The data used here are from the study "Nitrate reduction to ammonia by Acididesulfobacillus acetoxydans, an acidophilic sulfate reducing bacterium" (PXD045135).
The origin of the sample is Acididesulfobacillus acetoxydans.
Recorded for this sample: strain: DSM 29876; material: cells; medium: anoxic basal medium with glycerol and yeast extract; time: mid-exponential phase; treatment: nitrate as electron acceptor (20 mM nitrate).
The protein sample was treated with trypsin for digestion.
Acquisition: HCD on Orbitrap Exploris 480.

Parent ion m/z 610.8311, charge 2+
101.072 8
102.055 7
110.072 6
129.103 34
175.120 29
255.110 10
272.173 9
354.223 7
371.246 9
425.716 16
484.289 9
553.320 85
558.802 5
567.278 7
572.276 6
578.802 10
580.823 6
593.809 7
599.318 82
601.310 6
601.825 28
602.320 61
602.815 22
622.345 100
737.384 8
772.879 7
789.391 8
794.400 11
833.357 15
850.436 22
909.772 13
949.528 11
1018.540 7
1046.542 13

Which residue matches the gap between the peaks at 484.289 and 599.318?
The spacing of 115.029 matches aspartate (D), whose residue mass is 115.027.

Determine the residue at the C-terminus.
R = arginine.

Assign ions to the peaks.
110.072 [H immonium], 175.120 [y1], 255.110 [b2-NH3], 371.246 [y3], 425.716 [b7(2+)], 484.289 [b4], 553.320 [y9(2+)], 599.318 [b5], 601.825 [parent-H2O(2+)], 602.320 [parent-NH3(2+)], 622.345 [y5], 737.384 [y6], 949.528 [y8], 1046.542 [b9]

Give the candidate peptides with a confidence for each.
DRVLDHNPVR (99%)

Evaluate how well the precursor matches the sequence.
Referenced to the computed m/z of 610.8284, the error is +4.5 ppm.

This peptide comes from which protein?
DUF1847 domain-containing protein (DEACI_2565, A0A8S0WPG0), residues 194 to 203.

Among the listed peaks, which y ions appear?
y1, y3, y5, y6, y8 and y9.

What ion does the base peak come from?
The m/z 622.345 peak is y5, meaning the last 5 residues (HNPVR), charge 1+.